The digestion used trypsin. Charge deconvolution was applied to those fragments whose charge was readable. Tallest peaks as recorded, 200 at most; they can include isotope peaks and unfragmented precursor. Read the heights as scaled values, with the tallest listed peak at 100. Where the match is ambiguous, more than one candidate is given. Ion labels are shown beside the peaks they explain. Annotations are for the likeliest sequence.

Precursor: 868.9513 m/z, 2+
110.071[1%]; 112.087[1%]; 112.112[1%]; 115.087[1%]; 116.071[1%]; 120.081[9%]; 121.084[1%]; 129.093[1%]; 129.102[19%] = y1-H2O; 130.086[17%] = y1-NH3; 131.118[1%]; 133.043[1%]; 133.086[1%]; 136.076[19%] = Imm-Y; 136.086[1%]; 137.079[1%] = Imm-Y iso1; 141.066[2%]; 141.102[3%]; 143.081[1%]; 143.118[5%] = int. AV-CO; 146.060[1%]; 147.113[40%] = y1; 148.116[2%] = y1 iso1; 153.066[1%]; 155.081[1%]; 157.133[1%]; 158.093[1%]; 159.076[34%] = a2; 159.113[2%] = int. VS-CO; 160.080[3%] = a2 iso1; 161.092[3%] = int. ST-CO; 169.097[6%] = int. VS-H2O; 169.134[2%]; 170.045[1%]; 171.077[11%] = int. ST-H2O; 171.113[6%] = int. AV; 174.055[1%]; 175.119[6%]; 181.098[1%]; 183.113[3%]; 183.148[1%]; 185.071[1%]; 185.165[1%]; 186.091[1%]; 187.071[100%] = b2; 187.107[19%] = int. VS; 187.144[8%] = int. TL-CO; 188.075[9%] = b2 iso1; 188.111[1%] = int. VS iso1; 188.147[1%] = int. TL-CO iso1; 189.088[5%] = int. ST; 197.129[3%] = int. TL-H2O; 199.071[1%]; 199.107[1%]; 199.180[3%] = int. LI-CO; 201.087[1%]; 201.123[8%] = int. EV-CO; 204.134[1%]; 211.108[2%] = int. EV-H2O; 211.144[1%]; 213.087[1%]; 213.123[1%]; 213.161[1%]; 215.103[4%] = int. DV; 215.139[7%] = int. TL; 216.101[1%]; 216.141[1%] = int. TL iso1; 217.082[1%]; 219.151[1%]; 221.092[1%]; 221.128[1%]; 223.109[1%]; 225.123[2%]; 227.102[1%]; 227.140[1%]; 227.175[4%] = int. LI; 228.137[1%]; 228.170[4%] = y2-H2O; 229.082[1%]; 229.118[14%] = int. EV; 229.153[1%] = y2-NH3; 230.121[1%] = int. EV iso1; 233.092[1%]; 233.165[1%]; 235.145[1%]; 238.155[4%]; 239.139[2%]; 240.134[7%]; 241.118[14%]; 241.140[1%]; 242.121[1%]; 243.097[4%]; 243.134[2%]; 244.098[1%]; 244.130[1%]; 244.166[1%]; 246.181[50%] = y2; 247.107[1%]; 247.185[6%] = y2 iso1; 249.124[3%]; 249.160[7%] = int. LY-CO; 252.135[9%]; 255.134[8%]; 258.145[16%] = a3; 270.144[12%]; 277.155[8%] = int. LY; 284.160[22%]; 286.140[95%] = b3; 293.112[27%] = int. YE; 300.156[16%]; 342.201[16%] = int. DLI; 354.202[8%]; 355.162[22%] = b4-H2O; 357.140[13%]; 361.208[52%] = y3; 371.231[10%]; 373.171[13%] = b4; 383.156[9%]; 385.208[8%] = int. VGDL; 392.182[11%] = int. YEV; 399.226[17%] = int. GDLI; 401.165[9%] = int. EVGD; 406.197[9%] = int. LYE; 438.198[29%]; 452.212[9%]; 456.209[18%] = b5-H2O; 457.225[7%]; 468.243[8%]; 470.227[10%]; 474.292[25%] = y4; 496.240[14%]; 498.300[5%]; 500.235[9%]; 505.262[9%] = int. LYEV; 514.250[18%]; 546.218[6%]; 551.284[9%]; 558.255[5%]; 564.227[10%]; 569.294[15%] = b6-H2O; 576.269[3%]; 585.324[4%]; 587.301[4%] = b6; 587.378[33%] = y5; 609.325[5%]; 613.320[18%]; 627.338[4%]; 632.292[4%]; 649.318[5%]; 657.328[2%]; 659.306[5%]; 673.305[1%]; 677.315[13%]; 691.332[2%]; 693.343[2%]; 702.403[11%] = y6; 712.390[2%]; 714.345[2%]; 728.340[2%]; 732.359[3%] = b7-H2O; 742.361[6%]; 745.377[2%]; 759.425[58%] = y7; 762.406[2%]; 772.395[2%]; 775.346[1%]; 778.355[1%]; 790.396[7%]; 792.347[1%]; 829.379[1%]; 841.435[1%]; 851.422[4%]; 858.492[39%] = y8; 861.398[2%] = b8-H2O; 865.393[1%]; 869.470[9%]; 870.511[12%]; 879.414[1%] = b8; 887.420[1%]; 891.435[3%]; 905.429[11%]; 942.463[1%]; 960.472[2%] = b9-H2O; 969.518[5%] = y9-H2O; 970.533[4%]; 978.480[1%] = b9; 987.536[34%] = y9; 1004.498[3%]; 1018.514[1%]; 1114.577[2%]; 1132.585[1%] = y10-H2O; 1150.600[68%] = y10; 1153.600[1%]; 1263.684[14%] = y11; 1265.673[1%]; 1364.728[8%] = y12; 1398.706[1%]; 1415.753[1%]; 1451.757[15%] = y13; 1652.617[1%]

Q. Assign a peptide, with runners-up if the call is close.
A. DAVSTLYEVGDLIDVK, 99%

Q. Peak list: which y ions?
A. y1, y2, y3, y4, y5, y6, y7, y8, y9, y10, y11, y12 and y13.

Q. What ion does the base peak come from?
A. m/z 187.071 is identified as b2, representing the first 2 residues (DA), charge 1+.